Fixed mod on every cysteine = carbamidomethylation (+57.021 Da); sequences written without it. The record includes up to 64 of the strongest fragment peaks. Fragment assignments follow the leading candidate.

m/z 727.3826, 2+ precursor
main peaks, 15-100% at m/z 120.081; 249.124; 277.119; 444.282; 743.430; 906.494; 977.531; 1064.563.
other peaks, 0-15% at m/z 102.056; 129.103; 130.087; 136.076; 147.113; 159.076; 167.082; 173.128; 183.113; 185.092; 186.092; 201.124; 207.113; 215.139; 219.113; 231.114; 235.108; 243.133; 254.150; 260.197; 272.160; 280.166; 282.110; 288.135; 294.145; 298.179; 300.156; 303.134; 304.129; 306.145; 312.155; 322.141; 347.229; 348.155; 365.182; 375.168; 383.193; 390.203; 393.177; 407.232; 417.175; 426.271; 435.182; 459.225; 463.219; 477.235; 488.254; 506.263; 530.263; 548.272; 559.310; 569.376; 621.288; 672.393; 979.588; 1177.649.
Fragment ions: y1 +K = 147.113; y2 +I = 260.197; y3 +S = 347.229; y4 +P = 444.282; y5 +D = 559.310; y6 +L = 672.393; y7 +A = 743.430; y8 +Y = 906.494; y9 +A = 977.531; y10 +S = 1064.563; y11 +L = 1177.649; b2 +FE = 277.119; b3 +L = 390.203; b4 +S = 477.235; b5 +A = 548.272; y1-H2O = 129.103; y1-NH3 = 130.087; y4-H2O = 426.271; b4-H2O = 459.225; b5-H2O = 530.263; a2 = 249.124; internal SA = 159.076; internal PS-H2O = 167.082; internal LS-CO = 173.128; internal LS-H2O = 183.113; internal PS = 185.092; internal LS = 201.124; internal AY-CO = 207.113; internal EL-CO = 215.139; internal AY = 235.108; internal EL = 243.133; internal LSA-H2O = 254.150; internal LSA = 272.160; internal PSI-H2O = 280.166; internal PSI = 298.179; internal ALD = 300.156; internal SAY-H2O = 304.129; internal AYA = 306.145; internal SAY = 322.141; internal SAYA = 393.177; internal YALD = 463.219; imm E = 102.056; imm F = 120.081; imm Y = 136.076
Sequence: FELSAYALDPSIK
Certainty: 0.99
Formula: C68H104N14O21
Backbone bonds with an ion: 11 of 12
Taxon: Paracoccus denitrificans

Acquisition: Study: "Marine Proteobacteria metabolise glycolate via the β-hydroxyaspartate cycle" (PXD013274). The biological material was derived from Paracoccus denitrificans PD1222. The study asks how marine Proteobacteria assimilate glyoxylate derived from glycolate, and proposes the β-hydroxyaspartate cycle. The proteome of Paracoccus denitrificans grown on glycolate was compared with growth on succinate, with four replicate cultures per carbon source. The protease here was trypsin. The peptides were measured on Q Exactive.